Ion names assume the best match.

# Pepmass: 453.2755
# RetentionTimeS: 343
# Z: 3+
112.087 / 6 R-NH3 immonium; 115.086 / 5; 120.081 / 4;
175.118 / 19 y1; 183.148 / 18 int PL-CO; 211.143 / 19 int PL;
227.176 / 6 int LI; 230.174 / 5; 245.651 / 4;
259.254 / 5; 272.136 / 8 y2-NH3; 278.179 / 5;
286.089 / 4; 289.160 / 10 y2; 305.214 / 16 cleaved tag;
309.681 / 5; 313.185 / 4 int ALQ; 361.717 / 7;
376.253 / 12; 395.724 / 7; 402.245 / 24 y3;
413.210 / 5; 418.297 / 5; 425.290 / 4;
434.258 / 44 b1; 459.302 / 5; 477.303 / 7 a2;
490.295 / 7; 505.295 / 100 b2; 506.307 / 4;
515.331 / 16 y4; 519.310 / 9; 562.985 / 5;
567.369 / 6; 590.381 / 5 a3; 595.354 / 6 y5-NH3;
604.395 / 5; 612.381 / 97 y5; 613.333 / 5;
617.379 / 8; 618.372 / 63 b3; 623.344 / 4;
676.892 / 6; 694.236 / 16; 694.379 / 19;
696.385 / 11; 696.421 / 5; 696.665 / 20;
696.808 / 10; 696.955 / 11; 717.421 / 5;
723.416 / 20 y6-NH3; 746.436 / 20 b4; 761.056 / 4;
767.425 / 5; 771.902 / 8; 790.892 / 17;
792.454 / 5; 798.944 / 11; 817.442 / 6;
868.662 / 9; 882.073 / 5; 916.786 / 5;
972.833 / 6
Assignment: (tmtpro)-EALQPLINR (prob. 99%)
PTMs: a TMTpro tag on the N-terminus; Chemical formula: C54[13C]7H105N15[15N]2O17; Monoisotopic mass: 1356.8050 Da; Precursor error: -0.2 ppm; Intensity explained: 62%; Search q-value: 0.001; Source protein: Dedicator of cytokinesis protein 7 (DOCK7, Q96N67); Species: Homo sapiens; Neutral mass: 1356.805 Da

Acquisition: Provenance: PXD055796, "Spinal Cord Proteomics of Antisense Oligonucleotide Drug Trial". In terms of species, the sample is from Homo sapiens. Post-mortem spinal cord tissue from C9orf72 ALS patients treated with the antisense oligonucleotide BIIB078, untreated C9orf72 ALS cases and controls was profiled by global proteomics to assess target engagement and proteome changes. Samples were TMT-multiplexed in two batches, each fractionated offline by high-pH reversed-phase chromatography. Recorded for this sample: run type: fraction series; material: spinal cord tissue; extract: high-pH reversed-phase peptide fraction; fraction: 87. Proteolysis: trypsin. MS/MS on Orbitrap Astral, fragmentation by HCD.